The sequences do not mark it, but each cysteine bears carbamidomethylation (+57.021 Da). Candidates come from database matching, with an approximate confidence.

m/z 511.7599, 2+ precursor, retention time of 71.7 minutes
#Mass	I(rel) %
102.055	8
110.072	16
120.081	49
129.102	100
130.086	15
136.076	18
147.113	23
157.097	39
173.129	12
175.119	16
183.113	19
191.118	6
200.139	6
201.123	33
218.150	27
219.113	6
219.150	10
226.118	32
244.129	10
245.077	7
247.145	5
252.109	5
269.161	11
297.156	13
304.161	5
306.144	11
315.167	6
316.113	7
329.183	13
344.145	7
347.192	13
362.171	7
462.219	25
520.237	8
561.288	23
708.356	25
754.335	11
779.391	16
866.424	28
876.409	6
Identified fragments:
m/z 147.113: y1
m/z 218.150: y2
m/z 347.192: y3
m/z 462.219: y4
m/z 561.288: y5
m/z 708.356: y6
m/z 779.391: y7
m/z 866.424: y8
m/z 157.097: b1
m/z 244.129: b2
m/z 315.167: b3
m/z 876.409: b8
m/z 130.086: y1-NH3
m/z 200.139: y2-H2O
m/z 201.123: y2-NH3
m/z 329.183: y3-H2O
m/z 226.118: b2-H2O
m/z 297.156: b3-H2O
m/z 129.102: a1
m/z 191.118: int AF-CO
m/z 219.113: int AF
m/z 219.150: int FV-CO
m/z 245.077: int DE
m/z 247.145: int FV
m/z 306.144: int SAF
m/z 316.113: int DEA
m/z 344.145: int VDE
m/z 362.171: int FVD
m/z 102.055: E immonium
m/z 120.081: F immonium
Possible identities:
* [+43.0058]-LSAFVDEAK, probability 0.99
Modifications: carbamylation on the N-terminus | Formula: C45H71N11O16 | Theoretical neutral mass: 1021.5080 Da | Mass error: -2.7 ppm | Matched intensity: 82% | Bond coverage: 8 of 8 | Precursor neutral mass: 1021.505 Da | Residues the ladder does not order: none

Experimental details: The sample derives from Homo sapiens. Experimental condition: material: liver tissue; method: LC-MS/MS, Q Exactive HF. The digest was prepared with trypsin. Ions fragmented via HCD.